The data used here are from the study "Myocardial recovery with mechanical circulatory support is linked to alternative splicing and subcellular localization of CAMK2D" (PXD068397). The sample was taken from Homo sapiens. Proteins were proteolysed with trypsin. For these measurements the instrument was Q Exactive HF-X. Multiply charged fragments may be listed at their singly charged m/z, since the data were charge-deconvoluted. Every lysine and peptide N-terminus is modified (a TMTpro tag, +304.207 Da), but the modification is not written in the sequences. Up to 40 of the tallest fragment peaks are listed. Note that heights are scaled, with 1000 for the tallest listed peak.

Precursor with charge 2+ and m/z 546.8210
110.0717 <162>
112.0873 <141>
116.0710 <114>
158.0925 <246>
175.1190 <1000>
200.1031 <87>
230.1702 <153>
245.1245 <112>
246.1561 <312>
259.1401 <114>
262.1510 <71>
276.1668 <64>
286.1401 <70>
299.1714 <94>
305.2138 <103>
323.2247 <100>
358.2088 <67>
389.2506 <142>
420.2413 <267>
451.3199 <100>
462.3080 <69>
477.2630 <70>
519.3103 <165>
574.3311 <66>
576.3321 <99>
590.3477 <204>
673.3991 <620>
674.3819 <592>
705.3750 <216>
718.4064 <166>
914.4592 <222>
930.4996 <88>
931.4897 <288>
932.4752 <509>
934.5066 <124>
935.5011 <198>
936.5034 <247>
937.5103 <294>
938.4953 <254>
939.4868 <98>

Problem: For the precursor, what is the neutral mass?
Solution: Using (m/z − 1.00728) × 2, the mass is 1091.627 Da.

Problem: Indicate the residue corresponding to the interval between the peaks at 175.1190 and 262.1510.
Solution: Gap of 87.0320 observed, consistent with residue mass 87.0320 for serine (S).

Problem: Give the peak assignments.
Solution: y1 +R at 175.1190 | y2 +S at 262.1510 | y5 +AQL at 574.3311 | y6 +V at 673.3991 | b1 +D at 420.2413 | b2 +V at 519.3103 | b3 +A at 590.3477 | b4 +Q at 718.4064 | y1-NH3 at 158.0925 | y2-NH3 at 245.1245 | y3-NH3 at 358.2088 | internal VAQ at 299.1714 | R-NH3 immonium at 112.0873 | tag ion at 305.2138

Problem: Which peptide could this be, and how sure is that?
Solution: DVAQLSR
P(correct): 99%